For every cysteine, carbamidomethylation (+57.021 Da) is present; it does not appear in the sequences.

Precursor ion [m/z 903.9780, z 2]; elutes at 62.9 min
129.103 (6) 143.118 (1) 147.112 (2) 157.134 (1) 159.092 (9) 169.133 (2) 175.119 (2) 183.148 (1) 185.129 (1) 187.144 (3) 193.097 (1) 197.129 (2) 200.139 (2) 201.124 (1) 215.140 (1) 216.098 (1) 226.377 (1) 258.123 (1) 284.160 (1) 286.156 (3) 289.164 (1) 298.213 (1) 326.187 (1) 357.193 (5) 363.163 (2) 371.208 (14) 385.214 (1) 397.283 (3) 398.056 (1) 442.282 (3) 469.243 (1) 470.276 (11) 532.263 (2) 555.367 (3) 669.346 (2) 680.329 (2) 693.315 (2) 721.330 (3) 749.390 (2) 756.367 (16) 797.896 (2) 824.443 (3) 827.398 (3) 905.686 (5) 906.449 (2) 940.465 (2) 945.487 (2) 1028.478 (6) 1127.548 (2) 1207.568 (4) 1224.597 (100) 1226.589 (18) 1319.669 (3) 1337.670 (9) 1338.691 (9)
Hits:
* LAWVLPVSNAPSGPENR, very high, 99%
Modifications: none | Chemical formula: C81H127N23O24 | Monoisotopic mass: 1805.9424 Da | Precursor error: -0.5 ppm | Explained intensity: 70% | Backbone bonds with an ion: 10 of 16 | Neutral mass: 1805.941 Da | Residues whose order the peaks leave open: L1-A2, S8-N9, P11-E15
Labelled peaks: {"y_1 +R": 175.119, "y_2 +N": 289.164, "y_7": 756.367, "y_8 +A": 827.398, "y_10 +SN": 1028.478, "y_11 +V": 1127.548, "y_12 +P": 1224.597, "y_13 +L": 1337.670, "y_13 2+": 669.346, "b_2 +LA": 185.129, "b_3 +W": 371.208, "b_4 +V": 470.276, "y_12-NH3": 1207.568, "y_13-H2O": 1319.669, "a_2": 157.134, "a_4": 442.282, "int PV-CO": 169.133, "int PV": 197.129, "int AW": 258.123, "int PVS": 284.160, "int WV": 286.156, "int AWV": 357.193, "int PVSNA": 469.243, "imm W": 159.092}

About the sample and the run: Species: Candida albicans. The study develops mass spectrometry and bioinformatics pipelines to detect low-level amino acid misincorporation across the Candida albicans proteome. It compares a wild-type strain with an engineered strain that misincorporates leucine at high levels at CUG codons. Each lysate was split into 8 gel fractions, and the fractions were reinjected using exclusion lists. Glass-bead lysis, then 12% SDS-PAGE with 8 gel fractions per lane and in-gel tryptic digestion. C18 nanoLC with a 92 min gradient on a Q Exactive, DDA top-10 HCD. Reinjections used exclusion lists of the most abundant peptides. Recorded for this sample: strain: T0; genotype: wild type; material: cells; medium: YPD; time: exponential phase (OD 1.0-1.5). Proteolysis was carried out with trypsin. Mass spectrometer: Q Exactive.